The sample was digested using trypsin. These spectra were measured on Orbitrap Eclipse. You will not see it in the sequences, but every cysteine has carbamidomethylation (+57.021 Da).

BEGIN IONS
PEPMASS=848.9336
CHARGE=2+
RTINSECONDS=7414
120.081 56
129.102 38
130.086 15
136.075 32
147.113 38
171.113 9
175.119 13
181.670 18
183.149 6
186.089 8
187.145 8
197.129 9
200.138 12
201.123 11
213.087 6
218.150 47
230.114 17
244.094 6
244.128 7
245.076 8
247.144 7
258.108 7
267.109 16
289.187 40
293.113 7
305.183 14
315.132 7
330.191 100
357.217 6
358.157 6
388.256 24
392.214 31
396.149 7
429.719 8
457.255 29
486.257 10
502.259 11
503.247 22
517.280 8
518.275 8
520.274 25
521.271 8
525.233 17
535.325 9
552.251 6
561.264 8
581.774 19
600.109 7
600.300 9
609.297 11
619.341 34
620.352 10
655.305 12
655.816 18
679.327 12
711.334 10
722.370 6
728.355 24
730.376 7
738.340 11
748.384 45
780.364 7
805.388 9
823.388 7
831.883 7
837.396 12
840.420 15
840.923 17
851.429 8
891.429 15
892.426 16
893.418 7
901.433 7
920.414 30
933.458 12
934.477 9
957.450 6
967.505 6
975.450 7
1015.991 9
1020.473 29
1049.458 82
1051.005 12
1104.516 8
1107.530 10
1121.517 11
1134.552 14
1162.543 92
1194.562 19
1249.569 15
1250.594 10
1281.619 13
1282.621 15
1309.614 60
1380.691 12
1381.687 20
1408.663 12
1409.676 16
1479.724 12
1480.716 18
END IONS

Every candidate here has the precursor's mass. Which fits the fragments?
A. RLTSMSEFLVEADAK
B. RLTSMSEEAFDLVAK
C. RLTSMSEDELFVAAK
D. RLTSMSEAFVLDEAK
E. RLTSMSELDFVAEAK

RLTSMSEDELFVAAK, choice C. Ion matches (b and y): 4 for A, 4 for B, 14 for C, 4 for D and 4 for E.

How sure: near certain
Identified fragments:
ion	m/z
immonium F	120.081
y1-H2O	129.102
y1-NH3	130.086
y1	147.113
y2-H2O	200.138
y2-NH3	201.123
y2	218.150
y3	289.187
y4	388.256
y9-H2O++	502.259
b9++	525.233
y5	535.325
b10++	581.774
b11++	655.305
b7	805.388
precursor-NH3++	840.420
precursor-NH3++ isotope	840.923
a8	892.426
b8	920.414
b9	1049.458
a10	1134.552
b10	1162.543
a11	1281.619
a11 isotope	1282.621
b11	1309.614
b13	1479.724
b13 isotope	1480.716
Probable second peptide in the scan: KDIENQYETQITQIEHEVSSSGQEVQSSAK (4+, m/z 848.91): b2 244.128, y3 305.183, b3 357.217, y4 392.214, b4 486.257, y5 520.274, b5 600.300, y6 619.341, b6 728.355, y7 748.384, y9 933.458, y11 1107.530, b9 1121.517, y12 1194.562, b10 1249.569